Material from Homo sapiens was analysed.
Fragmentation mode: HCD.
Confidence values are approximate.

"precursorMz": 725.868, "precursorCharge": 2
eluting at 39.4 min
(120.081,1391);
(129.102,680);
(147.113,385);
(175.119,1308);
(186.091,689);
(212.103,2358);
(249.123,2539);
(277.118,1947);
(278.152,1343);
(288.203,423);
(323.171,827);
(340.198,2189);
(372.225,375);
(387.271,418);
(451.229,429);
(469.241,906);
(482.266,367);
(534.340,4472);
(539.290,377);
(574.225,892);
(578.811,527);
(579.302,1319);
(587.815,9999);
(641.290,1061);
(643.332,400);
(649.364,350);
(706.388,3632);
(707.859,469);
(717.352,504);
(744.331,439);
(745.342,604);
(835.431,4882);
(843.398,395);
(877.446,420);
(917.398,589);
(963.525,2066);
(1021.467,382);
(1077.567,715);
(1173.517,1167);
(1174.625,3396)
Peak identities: 175.12 y(1) +R, 288.20 y(2) +L, 387.27 y(3) +V, 534.34 y(4) +F, 649.36 y(5) +D, 706.39 y(6) +G, 835.43 y(7) +E, 963.53 y(8) +K, 482.27 y(8)(2+), 1077.57 y(9) +N, 539.29 y(9)(2+), 1174.63 y(10) +P, 587.82 y(10)(2+), 277.12 b(2) +FE, 917.40 b(8), 578.81 y(10)-H2O(2+), 579.30 y(10)-NH3(2+), 643.33 y(11)-H2O(2+), 249.12 a(2), 717.35 precursor-NH3(2+), 212.10 internal PN, 340.20 internal PNK, 469.24 internal EPNK, 641.29 internal PNKEGD, 120.08 imm(F)
Best hit: FEPNKEGDFVLR
Estimated probability: 0.99
Chemical formula: C66H99N17O20
Observed mass: 1449.721 Da
Order not fixed by the main ion series: F1-E2